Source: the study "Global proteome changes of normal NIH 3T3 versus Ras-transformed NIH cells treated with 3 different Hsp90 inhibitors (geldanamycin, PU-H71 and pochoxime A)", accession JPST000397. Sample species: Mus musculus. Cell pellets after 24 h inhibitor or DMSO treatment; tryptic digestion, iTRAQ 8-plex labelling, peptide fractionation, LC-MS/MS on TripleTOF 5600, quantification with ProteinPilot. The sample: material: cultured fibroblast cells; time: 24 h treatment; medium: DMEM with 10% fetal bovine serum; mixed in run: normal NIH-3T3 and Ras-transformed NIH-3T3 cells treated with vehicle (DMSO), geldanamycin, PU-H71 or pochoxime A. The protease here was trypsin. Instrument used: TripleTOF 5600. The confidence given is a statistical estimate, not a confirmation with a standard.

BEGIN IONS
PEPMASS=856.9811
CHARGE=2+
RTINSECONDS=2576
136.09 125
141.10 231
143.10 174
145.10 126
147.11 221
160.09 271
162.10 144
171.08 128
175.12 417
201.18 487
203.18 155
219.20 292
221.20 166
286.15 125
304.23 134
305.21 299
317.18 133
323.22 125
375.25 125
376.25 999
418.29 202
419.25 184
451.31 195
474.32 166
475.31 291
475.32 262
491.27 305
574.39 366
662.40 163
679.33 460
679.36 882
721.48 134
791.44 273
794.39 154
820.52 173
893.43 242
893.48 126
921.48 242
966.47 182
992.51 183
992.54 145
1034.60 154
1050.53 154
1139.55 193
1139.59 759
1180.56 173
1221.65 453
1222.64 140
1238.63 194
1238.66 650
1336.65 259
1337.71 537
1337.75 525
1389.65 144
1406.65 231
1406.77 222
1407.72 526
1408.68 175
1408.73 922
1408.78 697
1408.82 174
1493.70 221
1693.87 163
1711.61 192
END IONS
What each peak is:
y1: 175.12
y2-NH3: 286.15
whole tag: 305.21
b1: 376.25
b2: 475.32
b3: 574.39
y6: 679.36
y7: 794.39
b5: 820.52
y8: 893.43
y9: 992.51
b7: 1034.60
y10: 1139.59
y11: 1238.66
y12: 1337.71
Hits:
  [+304.2054]-AVVFVVDSAAFQR [0.99]
PTMs: an iTRAQ 8-plex tag on the N-terminus; Chemical formula: C72[13C]7H125N20[15N]O21; Theoretical neutral mass: 1711.9564 Da; Matched intensity: 34%; Bond coverage: 8 of 12; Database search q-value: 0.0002; Observed mass: 1711.948 Da; Residues the ladder does not order: S8-Q12
Further peaks fit a co-eluting peptide: [+304.2054]-ADTLTDEINFLR (2+), giving y5 662.40, b6 921.48, b7 1050.53, y10 1221.65